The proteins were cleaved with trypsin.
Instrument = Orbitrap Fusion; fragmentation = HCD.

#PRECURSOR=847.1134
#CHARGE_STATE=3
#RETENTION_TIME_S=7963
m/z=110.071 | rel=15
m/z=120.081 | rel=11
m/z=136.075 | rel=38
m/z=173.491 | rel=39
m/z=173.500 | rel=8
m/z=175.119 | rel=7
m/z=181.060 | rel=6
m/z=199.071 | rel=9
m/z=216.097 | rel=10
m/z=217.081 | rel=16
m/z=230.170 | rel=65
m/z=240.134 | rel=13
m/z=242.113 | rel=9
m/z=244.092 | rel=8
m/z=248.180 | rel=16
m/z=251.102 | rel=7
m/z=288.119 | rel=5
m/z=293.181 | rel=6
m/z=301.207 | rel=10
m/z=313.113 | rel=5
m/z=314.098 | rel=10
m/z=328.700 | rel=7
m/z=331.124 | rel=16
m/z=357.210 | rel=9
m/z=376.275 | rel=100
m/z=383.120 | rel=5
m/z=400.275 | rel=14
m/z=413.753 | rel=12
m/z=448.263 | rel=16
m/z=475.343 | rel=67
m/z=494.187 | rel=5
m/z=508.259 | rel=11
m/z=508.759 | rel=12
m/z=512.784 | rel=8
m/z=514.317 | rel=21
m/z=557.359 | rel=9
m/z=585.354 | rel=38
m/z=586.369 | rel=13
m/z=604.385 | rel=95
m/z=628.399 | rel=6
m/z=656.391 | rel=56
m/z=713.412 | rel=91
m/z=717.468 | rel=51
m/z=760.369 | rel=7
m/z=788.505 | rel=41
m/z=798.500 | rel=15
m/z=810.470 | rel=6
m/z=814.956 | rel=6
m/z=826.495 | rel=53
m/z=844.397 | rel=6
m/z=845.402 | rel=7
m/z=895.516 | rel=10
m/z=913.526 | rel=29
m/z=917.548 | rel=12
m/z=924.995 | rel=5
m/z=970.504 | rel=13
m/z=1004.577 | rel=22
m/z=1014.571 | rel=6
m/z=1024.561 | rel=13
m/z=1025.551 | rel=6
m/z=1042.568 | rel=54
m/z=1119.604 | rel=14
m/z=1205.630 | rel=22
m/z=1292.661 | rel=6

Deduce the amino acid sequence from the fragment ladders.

From precursor m/z 847.1134 and charge 3+, the neutral mass comes to 2538.318 Da.

Reading the y ions from the C-terminus, with water plus a proton (19.018) as the start:
y1 376.275: +357.257 = K(+229.16)
y2 475.343: +99.068 = V
y3 604.385: +129.042 = E
y4 717.468: +113.083 = L/I
y5 788.505: +71.037 = A
y6 917.548: +129.043 = E
y7 1004.577: +87.029 = S
y8 1119.604: +115.027 = D
From: last y ion; to: whole peptide (MH+); difference: 1419.72 = a gap, not read here

b series from the N-terminal end, starting value H+ (1.007):
b1 301.207: +300.200 = A with the terminal +229.16
b2 400.275: +99.068 = V
b3 514.317: +114.042 = N
b4 585.354: +71.037 = A
b5 656.391: +71.037 = A
b6 713.412: +57.021 = G
b7 826.495: +113.083 = L/I
b8 913.526: +87.031 = S
b9 1042.568: +129.042 = E
b10 1205.630: +163.062 = Y
b11 1292.661: +87.031 = S

Given the precursor mass, the b ion at 1292.661 and the y ion at 1119.604 break bonds that are 128.07 apart: Q

Sequence matched: [TMT6plex]-AVNAAGLSEYSQDSEAIEVK[TMT6plex] (theoretical mass 2538.322 Da). The masses do not tell L from I, so that choice is not read from the ladders.

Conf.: 99%
Explained peaks: 136.075 = Imm-Y, 199.071 = SE-H2O internal, 216.097 = SQ internal, 217.081 = SE internal, 230.170 = cleaved tag, 244.092 = QD internal, 251.102 = YS internal, 288.119 = SEA internal, 301.207 = b1, 313.113 = SQD-H2O internal, 331.124 = SQD internal, 376.275 = y1, 400.275 = b2, 475.343 = y2, 494.187 = YSQD internal, 514.317 = b3, 557.359 = a4, 585.354 = b4, 586.369 = y3-H2O, 604.385 = y3, 628.399 = a5, 656.391 = b5, 713.412 = b6, 717.468 = y4, 788.505 = y5, 798.500 = a7, 826.495 = b7, 895.516 = b8-H2O, 913.526 = b8, 917.548 = y6, 1004.577 = y7, 1014.571 = a9, 1024.561 = b9-H2O, 1025.551 = b9-NH3, 1042.568 = b9, 1119.604 = y8, 1205.630 = b10, 1292.661 = b11